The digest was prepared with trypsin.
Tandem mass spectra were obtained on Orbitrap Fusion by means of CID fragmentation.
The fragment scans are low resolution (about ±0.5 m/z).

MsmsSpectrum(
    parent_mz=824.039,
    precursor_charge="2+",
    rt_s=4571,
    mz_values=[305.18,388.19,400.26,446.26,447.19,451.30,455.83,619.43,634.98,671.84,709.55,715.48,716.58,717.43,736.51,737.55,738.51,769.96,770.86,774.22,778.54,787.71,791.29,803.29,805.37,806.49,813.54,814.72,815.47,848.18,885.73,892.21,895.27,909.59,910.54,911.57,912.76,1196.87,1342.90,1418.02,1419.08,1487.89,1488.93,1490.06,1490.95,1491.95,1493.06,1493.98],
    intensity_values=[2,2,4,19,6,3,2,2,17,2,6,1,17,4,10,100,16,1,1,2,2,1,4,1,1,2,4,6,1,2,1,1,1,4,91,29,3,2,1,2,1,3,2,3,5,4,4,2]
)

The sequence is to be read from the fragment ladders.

Precursor at m/z 824.039 and 2+, hence neutral mass 1646.063 Da.

With water plus a proton (19.018) as the starting point, the y ladder from the C-terminus reads:
y1 451.30: +432.28 = K(+304.21)
y3 619.43: +168.13 = possibly A + P
y4 716.58: +97.15 = P
y5 813.54: +96.96 = P
y6 910.54: +97.00 = P
From the final y ion to the whole peptide (MH+): 736.53 = K(+304.21) with the terminal +304.21

b series, reading in from the N-terminus, initial value a proton (1.007):
b1 737.55: +736.54 = K(+304.21) with the terminal +304.21
b? 1196.87: +459.32 = residues left unassigned
Spacing between the final b ion and MH+ minus water: 432.19 = K(+304.21)

That gives [TMTpro]-K[TMTpro]PPP(168.13 Da)K[TMTpro]; these steps do not settle the rest.

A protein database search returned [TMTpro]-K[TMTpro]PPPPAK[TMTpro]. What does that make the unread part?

PA accounts for the 168.13 gap (calc. 168.090).
The whole peptide comes to 1646.070 Da, against 1646.063 measured.

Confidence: 95%
Labelled peaks: 451.30 (y1), 619.43 (y3), 709.55 (a1), 716.58 (y4), 717.43 (y4 isotope), 737.55 (b1), 738.51 (b1 isotope), 806.49 (a2), 813.54 (y5), 910.54 (y6), 911.57 (y6 isotope), 1196.87 (b6)